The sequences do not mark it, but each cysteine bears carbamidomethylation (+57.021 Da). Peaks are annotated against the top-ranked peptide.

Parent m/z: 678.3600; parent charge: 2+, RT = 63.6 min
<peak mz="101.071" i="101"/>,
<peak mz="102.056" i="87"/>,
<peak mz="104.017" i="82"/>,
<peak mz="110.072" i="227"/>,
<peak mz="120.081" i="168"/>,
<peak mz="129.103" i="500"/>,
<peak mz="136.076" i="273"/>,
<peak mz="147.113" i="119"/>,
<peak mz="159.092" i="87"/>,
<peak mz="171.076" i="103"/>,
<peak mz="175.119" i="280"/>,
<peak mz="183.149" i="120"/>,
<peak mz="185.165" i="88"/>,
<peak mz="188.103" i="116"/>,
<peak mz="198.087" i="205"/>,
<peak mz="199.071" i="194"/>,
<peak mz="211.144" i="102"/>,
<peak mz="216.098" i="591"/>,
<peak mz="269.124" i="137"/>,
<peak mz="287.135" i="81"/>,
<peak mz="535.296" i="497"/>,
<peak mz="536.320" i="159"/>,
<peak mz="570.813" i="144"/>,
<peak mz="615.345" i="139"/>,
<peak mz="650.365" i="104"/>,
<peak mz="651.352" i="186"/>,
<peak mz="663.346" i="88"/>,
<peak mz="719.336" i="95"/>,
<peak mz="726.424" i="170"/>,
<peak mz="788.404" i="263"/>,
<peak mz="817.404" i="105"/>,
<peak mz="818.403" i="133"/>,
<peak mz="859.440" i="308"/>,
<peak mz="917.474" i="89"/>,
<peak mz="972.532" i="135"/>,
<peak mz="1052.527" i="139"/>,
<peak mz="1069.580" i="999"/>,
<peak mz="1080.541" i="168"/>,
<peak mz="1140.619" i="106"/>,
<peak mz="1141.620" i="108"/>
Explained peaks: y_9 (1069.580), b_2 (216.098), y_9^2 (535.296), y_7 (859.440), y_1 (175.119), y_6 (788.404), imm. H (110.072), b_2-H2O (198.087), b_2-NH3 (199.071), y_5 (651.352), imm. F (120.081), y_4 (536.320), y_10^2 (570.813), b_3-H2O (269.124), y_8 (972.532), internal PL-CO (183.149), a_2 (188.103), y_10 13C (1141.620), y_10 (1140.619), internal PL (211.144), b_3 (287.135)
Matches:
* NTAPLAHDLTFR (99%)
PTMs: none
Theoretical neutral mass: 1354.6993 Da
Precursor mass error: +4.5 ppm
Explained intensity: 66%
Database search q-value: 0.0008
Source protein: Serine/threonine-protein kinase MRCK beta (CDC42BPB, Q9Y5S2)
Precursor neutral mass: 1354.705 Da
Termini: one end was not made by the enzyme

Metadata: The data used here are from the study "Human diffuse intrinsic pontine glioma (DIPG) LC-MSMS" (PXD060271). The sample derives from Homo sapiens. Enzymatic digestion was performed using trypsin. Spectra were acquired by HCD fragmentation; the instrument was Q Exactive HF.